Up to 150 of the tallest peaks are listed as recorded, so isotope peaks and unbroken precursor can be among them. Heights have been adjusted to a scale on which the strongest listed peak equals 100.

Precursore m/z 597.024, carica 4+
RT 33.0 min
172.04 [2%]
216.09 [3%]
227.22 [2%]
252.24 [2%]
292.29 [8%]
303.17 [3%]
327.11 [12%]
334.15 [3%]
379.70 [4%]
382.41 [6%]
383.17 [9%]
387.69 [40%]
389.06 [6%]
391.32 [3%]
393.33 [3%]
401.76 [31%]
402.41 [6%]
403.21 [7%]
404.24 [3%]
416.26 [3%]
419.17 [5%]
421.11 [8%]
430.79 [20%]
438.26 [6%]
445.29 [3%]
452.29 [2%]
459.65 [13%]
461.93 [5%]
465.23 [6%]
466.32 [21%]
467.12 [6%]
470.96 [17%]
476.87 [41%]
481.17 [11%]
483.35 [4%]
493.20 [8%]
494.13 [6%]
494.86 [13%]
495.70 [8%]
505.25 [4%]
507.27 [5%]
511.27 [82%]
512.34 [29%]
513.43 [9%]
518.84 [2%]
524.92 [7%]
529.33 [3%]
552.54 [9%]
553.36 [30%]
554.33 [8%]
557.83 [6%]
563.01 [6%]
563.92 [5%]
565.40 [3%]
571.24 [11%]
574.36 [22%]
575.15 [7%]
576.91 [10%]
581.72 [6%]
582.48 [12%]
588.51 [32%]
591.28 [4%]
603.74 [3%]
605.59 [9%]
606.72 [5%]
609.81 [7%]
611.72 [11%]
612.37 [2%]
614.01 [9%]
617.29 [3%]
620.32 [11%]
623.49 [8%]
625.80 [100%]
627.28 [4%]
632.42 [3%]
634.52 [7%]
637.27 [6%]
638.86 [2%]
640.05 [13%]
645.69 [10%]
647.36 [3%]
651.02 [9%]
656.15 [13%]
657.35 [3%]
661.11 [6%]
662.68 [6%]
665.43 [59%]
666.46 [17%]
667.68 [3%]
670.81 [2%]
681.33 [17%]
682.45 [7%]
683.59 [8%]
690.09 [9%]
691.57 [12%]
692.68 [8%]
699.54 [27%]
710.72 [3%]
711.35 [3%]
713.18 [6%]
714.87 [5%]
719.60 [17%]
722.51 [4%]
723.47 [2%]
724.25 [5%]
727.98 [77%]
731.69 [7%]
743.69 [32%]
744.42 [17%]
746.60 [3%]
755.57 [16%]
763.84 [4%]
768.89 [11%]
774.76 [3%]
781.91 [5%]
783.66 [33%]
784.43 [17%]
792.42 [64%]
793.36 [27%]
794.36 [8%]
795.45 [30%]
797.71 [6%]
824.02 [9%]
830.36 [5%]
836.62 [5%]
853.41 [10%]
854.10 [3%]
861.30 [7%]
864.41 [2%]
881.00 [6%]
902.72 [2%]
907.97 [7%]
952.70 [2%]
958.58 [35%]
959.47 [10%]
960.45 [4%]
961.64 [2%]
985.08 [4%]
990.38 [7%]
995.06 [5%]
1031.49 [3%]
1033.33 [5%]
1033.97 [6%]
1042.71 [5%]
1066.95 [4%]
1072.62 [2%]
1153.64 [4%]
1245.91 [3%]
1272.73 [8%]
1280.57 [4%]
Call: RPGAEPGHEGSTGH(cam)YNQYSQR
Reliability: 70%
Alternatives: none of these 30%
Matched peaks:
ion	m/z
y2	303.17
y4	553.36
y5	681.33
y6	795.45
y7	958.58
y8(2+)	576.91
y9(2+)	605.59
y10(2+)	656.15
y11(2+)	699.54
y12(2+)	727.98
y13(2+)	792.42
y14(3+)	574.36
y16(3+)	625.80
y20(3+)	743.69
b5	511.27
b7	665.43
b8(2+)	401.76
b9(2+)	466.32
b10(2+)	494.86
b14(3+)	476.87
b17(3+)	611.72
b5 M+1	512.34
y4 M+1	554.33
b7 M+1	666.46
y5 M+1	682.45
y7 M+1	959.47

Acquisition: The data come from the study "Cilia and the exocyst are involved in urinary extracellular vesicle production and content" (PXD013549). The sample derives from Canis lupus familiaris. Sample details: strain: MDCK; material: extracellular vesicles from conditioned medium; medium: MEM with 5% exosome-depleted FBS; extract: ultracentrifugation pellet, tryptic digest. Proteins were proteolysed with trypsin. For these measurements the instrument was LTQ Orbitrap Elite. MS2 resolution: low (0.5 m/z tolerance).